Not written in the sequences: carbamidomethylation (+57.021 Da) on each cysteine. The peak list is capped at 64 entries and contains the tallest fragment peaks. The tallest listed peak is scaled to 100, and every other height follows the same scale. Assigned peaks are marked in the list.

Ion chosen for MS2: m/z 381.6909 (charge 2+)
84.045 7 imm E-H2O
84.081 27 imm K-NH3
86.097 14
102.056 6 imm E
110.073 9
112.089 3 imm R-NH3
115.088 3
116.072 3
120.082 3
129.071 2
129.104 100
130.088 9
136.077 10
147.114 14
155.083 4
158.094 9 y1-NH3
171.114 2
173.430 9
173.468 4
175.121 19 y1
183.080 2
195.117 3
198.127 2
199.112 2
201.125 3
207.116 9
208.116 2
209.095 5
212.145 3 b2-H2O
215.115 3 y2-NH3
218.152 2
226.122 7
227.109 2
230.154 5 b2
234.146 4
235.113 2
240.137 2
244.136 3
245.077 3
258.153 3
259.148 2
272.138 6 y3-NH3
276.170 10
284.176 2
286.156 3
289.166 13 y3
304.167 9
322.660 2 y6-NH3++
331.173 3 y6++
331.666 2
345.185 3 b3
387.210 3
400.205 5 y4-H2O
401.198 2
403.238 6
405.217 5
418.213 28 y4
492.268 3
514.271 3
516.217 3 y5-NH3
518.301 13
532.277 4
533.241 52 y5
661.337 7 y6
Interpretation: TKDEGGR - near certain, 99%
Matched intensity: 39%
Bonds covered: 5 of 6
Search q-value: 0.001
Protein: Elongation factor Tu (tuf, Q8R603)
Specificity: one end was not made by the enzyme
Order not shown by the fragments: none

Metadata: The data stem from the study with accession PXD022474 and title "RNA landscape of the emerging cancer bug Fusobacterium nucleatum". Organism of origin: Fusobacterium nucleatum subsp. nucleatum ATCC 23726. Conditions of this sample: strain: ATCC 23726. The enzyme used for digestion was trypsin. Measured on Orbitrap Fusion (HCD).